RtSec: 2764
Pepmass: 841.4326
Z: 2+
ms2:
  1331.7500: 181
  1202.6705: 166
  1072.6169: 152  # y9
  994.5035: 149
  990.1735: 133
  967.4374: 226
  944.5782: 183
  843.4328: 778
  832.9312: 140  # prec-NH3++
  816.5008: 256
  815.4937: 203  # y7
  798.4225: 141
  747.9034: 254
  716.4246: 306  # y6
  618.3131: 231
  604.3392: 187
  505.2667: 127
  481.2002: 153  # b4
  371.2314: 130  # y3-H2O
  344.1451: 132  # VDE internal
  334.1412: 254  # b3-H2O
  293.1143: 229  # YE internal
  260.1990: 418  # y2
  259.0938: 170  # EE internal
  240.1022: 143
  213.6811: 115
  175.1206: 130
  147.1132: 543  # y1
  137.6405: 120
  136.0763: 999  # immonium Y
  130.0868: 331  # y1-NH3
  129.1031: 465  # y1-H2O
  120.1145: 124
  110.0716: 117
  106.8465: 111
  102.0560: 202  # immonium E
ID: STYEEEKVLVDEIK
ID confidence: good, 90%
Monoisotopic mass: 1680.8458 Da; Error: +2.9 ppm; Explained intensity: 55%; Cleavages seen: 6 of 13

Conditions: The sample was prepared from Saccharomyces cerevisiae. Recorded for this sample: material: mitochondria; genotype: wild type; method: Orbitrap Exploris 480, DDA positive mode. Digestion protease: trypsin. Fragment ions were generated by HCD.